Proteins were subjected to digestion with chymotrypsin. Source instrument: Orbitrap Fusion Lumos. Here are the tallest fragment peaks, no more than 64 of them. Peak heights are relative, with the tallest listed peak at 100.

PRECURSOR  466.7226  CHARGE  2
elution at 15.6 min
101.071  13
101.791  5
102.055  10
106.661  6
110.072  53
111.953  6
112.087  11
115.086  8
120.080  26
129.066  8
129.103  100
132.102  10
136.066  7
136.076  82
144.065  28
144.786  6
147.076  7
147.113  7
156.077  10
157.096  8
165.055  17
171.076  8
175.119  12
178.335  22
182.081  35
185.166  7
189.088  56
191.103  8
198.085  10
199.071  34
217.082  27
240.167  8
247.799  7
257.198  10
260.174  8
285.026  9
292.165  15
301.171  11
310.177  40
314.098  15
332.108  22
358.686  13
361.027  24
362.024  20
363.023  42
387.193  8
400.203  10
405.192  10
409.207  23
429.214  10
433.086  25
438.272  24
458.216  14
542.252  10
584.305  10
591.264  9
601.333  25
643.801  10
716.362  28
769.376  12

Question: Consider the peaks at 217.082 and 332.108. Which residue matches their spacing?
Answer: The interval measures 115.026 and matches aspartate (D), residue mass 115.027.

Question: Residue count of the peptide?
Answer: Length: 7 residues.

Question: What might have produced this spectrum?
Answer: DTDYKKY
Estimated probability: 99%

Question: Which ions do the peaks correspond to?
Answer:
mz,ion
182.081,y_1
310.177,y_2
438.272,y_3
601.333,y_4
301.171,y_4++
716.362,y_5
358.686,y_5++
409.207,y_6++
217.082,b_2
332.108,b_3
292.165,y_2-H2O
584.305,y_4-NH3
400.203,y_6-H2O++
199.071,b_2-H2O
314.098,b_3-H2O
189.088,a_2
257.198,KK internal
136.076,immonium Y

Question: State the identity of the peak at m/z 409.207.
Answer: m/z 409.207 is labelled y_6++, which refers to the last 6 residues (TDYKKY), charge 2+.

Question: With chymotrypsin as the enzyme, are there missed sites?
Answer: Total missed: 1 (after Y4).

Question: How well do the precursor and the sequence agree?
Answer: The calculated m/z is 466.7216, so the error is +2.1 ppm.